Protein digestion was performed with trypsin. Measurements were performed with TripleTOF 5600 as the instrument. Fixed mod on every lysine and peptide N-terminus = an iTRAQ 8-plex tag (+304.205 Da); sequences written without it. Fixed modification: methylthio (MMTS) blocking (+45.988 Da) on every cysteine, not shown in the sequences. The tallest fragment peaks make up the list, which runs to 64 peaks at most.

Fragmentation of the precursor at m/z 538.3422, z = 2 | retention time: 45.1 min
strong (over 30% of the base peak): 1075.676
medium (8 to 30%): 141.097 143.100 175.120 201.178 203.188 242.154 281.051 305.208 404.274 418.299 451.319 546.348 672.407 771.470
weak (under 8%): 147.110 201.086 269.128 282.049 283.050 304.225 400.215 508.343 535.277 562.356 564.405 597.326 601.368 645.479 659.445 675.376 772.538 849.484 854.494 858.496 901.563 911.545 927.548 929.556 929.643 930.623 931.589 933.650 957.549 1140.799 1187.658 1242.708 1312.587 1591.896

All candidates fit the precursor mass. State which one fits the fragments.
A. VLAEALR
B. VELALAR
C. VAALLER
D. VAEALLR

Choice C, VAALLER.

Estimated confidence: high
Assigned peaks: 175.120 is y1, 400.215 is y3-NH3, 404.274 is b1, 546.348 is b3, 601.368 is y5, 659.445 is b4, 672.407 is y6, 772.538 is b5, 901.563 is b6, 1075.676 is parent